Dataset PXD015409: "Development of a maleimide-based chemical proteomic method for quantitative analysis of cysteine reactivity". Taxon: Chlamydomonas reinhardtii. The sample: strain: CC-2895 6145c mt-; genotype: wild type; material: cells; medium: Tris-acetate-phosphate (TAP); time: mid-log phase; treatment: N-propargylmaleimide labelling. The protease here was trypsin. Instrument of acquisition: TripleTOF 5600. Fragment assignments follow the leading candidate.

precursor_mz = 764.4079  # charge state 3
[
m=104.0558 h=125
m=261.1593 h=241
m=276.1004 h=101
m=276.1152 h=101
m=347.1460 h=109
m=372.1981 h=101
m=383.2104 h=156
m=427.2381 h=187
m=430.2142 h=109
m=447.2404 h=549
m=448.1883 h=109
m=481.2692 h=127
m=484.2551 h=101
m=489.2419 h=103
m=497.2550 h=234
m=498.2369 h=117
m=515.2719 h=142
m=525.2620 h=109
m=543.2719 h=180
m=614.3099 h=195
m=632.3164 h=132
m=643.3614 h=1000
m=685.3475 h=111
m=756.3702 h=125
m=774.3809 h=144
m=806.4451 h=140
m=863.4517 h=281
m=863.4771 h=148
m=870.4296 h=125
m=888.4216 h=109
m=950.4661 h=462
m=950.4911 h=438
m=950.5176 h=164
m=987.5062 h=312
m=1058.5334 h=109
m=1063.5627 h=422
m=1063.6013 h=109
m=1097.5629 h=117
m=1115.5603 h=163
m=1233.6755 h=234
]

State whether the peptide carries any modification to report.
Modifications to report: none.

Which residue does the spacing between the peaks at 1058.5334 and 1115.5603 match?
Gap 57.0269: glycine (G), residue mass 57.0215.

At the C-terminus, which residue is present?
Lysine, i.e. K.

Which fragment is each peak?
261.1593 → y2+ +NK
447.2404 → y3+ +W
643.3614 → y5+ +PV
863.4517 → y7+ +GY
950.4661 → y8+ +S
1063.5627 → y9+ +L
1233.6755 → y11+ +GI
276.1004 → b3+ +SGM
347.1460 → b4+ +A
448.1883 → b5+ +T
632.3164 → b7+ +LA
774.3809 → b9+ +AA
888.4216 → b10+ +N
987.5062 → b11+ +V
1058.5334 → b12+ +A
1115.5603 → b13+ +G
430.2142 → y3-NH3+
543.2719 → b6-H2O+
614.3099 → b7-H2O+
685.3475 → b8-H2O+
756.3702 → b9-H2O+
870.4296 → b10-H2O+
1097.5629 → b13-H2O+
383.2104 → internal PVW
497.2550 → internal PVWN
104.0558 → immonium M

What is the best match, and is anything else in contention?
SGMATLAAANVAGILSGYPVWNK - confident, 99%

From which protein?
Uncharacterized protein (CHLRE_06g295450v5, A8IPI7), residues 362 to 384.

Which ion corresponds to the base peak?
Identity of m/z 643.3614: y5+ - the last 5 residues (PVWNK), charge 1+.